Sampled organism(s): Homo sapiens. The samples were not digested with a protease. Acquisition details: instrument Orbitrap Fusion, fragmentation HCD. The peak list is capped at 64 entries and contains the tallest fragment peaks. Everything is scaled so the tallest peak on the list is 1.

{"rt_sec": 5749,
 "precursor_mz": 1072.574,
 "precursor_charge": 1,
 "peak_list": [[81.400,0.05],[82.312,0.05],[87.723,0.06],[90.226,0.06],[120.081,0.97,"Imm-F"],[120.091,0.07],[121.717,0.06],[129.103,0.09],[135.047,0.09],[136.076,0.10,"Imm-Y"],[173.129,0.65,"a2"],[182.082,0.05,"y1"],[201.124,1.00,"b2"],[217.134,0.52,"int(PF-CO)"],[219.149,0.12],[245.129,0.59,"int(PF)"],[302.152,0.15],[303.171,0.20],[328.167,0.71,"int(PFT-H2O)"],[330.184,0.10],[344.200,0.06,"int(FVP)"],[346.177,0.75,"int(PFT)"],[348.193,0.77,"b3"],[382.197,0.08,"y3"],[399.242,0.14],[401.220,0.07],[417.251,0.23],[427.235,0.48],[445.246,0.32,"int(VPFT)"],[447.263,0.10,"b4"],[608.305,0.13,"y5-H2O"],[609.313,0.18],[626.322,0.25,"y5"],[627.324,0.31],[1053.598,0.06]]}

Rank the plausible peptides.
* SLFVPFTVY 98%

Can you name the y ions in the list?
y1, y3 and y5.

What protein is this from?
Lipid droplet-regulating VLDL assembly factor AUP1 (AUP1, Q9Y679), residues 213 to 221.